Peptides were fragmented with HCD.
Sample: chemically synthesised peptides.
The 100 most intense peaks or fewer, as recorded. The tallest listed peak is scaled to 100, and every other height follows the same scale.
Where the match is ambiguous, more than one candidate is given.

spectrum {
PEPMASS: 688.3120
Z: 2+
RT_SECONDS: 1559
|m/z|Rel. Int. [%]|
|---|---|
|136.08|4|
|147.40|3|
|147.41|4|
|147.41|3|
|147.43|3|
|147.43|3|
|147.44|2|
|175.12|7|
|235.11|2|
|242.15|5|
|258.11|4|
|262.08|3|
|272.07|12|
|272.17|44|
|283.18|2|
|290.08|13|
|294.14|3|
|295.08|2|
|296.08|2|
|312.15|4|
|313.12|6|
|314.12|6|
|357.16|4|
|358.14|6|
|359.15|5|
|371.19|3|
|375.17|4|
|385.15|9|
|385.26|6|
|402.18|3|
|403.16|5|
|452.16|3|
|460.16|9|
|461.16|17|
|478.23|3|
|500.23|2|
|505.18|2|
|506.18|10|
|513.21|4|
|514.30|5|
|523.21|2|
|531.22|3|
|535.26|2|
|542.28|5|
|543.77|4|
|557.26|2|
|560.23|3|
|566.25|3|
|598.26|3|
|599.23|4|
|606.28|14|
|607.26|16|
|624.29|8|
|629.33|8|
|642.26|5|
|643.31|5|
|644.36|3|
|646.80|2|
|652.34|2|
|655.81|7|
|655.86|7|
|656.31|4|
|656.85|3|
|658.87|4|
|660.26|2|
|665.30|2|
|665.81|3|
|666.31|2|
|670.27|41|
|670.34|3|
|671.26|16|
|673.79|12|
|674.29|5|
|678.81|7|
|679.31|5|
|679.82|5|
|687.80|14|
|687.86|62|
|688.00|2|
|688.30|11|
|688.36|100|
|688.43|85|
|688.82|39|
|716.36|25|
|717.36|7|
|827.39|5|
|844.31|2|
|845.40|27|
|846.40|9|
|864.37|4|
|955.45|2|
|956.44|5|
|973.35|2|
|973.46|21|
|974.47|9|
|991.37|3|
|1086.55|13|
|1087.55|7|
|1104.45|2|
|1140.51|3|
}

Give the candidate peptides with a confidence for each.
EC[Carbamidomethyl]LQESDEIPR [high, 99%]

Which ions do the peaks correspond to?
y2+ (272.17); y7+ (845.40); y6+ (716.36); y8+ (973.46); b2+ (290.08); y9+ (1086.55); b2-H2O+ (272.07); y8+ M+1 (974.47); b3-H2O+ (385.15); y7+ M+1 (846.40); y5+ (629.33); y1+ (175.12); y6+ M+1 (717.36); y9+ M+1 (1087.55); y3+ (385.26); y8-NH3+ (956.44); b5-H2O+ (642.26); y7-H2O+ (827.39); internal LQ (242.15); b3+ (403.16); y4+ (514.30); a3+ (375.17); internal QE (258.11); b4-H2O+ (513.21); y9++ (543.77); y8-H2O++ (478.23); internal LQE (371.19); b4+ (531.22); a2+ (262.08); internal C[Carbamidomethyl]LQ (402.18); b8+ (991.37); b7-H2O+ (844.31); b9+ (1104.45); b5+ (660.26); y8-H2O+ (955.45); y9-NH3++ (535.26)

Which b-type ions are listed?
b2, b3, b4, b5, b8 and b9.

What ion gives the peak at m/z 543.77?
m/z 543.77 corresponds to y9++, i.e. the last 9 residues (LQESDEIPR), charge 2+.

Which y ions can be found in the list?
y1, y2, y3, y4, y5, y6, y7, y8 and y9.